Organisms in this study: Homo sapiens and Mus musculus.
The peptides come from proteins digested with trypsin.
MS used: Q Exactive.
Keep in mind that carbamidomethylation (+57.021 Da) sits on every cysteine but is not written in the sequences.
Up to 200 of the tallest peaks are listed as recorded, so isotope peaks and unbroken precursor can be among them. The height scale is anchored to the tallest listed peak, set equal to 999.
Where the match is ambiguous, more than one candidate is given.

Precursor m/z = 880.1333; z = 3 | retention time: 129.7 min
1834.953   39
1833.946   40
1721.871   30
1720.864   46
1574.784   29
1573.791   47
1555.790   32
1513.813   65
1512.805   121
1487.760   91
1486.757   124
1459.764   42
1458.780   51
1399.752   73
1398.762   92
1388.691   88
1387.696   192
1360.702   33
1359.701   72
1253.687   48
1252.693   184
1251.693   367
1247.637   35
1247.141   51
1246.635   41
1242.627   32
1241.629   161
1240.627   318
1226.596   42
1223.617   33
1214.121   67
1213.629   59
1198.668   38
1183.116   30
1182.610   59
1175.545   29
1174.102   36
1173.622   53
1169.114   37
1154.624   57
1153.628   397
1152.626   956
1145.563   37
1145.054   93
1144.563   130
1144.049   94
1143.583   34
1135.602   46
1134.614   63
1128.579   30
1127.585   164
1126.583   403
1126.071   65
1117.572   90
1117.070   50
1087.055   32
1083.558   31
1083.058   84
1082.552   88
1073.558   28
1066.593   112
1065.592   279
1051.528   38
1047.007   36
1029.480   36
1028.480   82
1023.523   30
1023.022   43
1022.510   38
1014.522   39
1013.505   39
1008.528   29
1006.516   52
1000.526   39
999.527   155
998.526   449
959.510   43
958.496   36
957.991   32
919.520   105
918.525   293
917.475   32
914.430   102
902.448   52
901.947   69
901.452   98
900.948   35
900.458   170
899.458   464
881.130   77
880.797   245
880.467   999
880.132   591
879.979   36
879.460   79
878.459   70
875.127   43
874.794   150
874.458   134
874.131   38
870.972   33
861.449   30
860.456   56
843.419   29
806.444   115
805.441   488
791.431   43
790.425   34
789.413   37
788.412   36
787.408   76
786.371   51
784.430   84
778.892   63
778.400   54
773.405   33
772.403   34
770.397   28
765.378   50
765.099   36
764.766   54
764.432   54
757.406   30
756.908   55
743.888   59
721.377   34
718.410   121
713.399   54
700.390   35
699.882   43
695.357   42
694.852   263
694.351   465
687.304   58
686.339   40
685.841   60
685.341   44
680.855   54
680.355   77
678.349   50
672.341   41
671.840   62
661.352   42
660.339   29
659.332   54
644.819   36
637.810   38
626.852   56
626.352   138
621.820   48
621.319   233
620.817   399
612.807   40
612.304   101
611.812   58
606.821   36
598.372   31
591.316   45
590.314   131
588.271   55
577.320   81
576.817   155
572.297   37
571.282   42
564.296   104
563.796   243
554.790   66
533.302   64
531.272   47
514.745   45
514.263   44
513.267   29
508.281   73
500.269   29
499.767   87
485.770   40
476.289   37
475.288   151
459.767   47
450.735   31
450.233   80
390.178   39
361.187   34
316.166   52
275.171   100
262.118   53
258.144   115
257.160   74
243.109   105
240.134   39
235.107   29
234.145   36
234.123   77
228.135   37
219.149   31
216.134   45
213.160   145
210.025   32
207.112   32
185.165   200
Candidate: LVTQRDADVQNFVSFISKDSIQK
Chance of being right: 99%
Mods: none
Formula: C116H188N32O38
Theoretical neutral mass: 2637.3762 Da
Mass error: +0.7 ppm
Bonds covered: 19 of 22
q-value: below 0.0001
Residues whose order the peaks leave open: L1-V2, T3-R5
Labelled peaks: 185.165: a2, 207.112: internal SF-CO, 213.160: b2, 216.134: internal SK, 228.135: internal VQ, 234.123: internal NF-CO, 235.107: internal SF, 243.109: internal QN, 257.160: y2-H2O, 258.144: y2-NH3, 262.118: internal NF, 275.171: y2, 361.187: internal NFV, 390.178: internal QNF, 450.233: b8²⁺, 450.735: b8²⁺+i, 459.767: y8²⁺, 475.288: y4, 476.289: internal FISK, 499.767: b9²⁺, 500.269: b9²⁺+i, 533.302: y9²⁺, 554.790: b10-H2O²⁺, 563.796: b10²⁺, 564.296: b10²⁺+i, 576.817: y10²⁺, 577.320: y10²⁺+i, 590.314: y5, 591.316: y5+i, 598.372: b5, 611.812: b11-H2O²⁺, 612.304: b11-NH3²⁺, 612.807: b11-NH3²⁺+i, 620.817: b11²⁺, 621.319: b11²⁺+i, 621.820: b11²⁺+2i, 626.352: y11²⁺, 626.852: y11²⁺+i, 685.341: b12-H2O²⁺, 685.841: b12-NH3²⁺, 686.339: b12-NH3²⁺+i, 694.351: b12²⁺, 694.852: b12²⁺+i, 695.357: b12²⁺+2i, 699.882: y12²⁺, 700.390: y12²⁺+i, 713.399: b6, 718.410: y6, 743.888: b13²⁺, 756.908: y13²⁺, 757.406: y13²⁺+i, 778.400: b14-H2O²⁺, 778.892: b14-NH3²⁺, 784.430: b7, 787.408: b14²⁺, 805.441: y7, 806.444: y7+i, 874.131: parent-H2O³⁺, 874.458: parent-NH3³⁺, 874.794: parent-NH3³⁺+i, 875.127: parent-NH3³⁺+2i, 880.132: parent³⁺, 880.467: parent³⁺+i, 880.797: parent³⁺+2i, 881.130: parent³⁺+3i, 899.458: b8, 900.458: b8+i, 917.475: b16²⁺, 918.525: y8, 919.520: y8+i, 998.526: b9, 999.527: b9+i, 1000.526: b9+2i, 1065.592: y9, 1066.593: y9+i, 1073.558: b19-H2O²⁺, 1082.552: b19²⁺, 1083.058: b19²⁺+i, 1083.558: b19²⁺+2i, 1117.070: b20-H2O²⁺, 1117.572: b20-H2O²⁺+i, 1126.071: b20²⁺, 1126.583: b10, 1127.585: b10+i, 1128.579: b10+2i, 1134.614: y10-H2O, 1135.602: y10-NH3, 1152.626: y10, 1153.628: y10+i, 1154.624: y10+2i, 1174.102: b21-NH3²⁺, 1182.610: b21²⁺, 1183.116: b21²⁺+i, 1213.629: y21²⁺, 1214.121: y21²⁺+i, 1240.627: b11, 1241.629: b11+i, 1242.627: b11+2i, 1246.635: b22²⁺, 1247.141: b22²⁺+i, 1247.637: b22²⁺+2i, 1251.693: y11, 1252.693: y11+i, 1253.687: y11+2i, 1359.701: a12, 1360.702: a12+i, 1387.696: b12, 1388.691: b12+i, 1398.762: y12, 1486.757: b13, 1487.760: b13+i, 1512.805: y13, 1513.813: y13+i, 1555.790: b14-H2O, 1573.791: b14, 1574.784: b14+i, 1720.864: b15, 1721.871: b15+i, 1833.946: b16, 1834.953: b16+i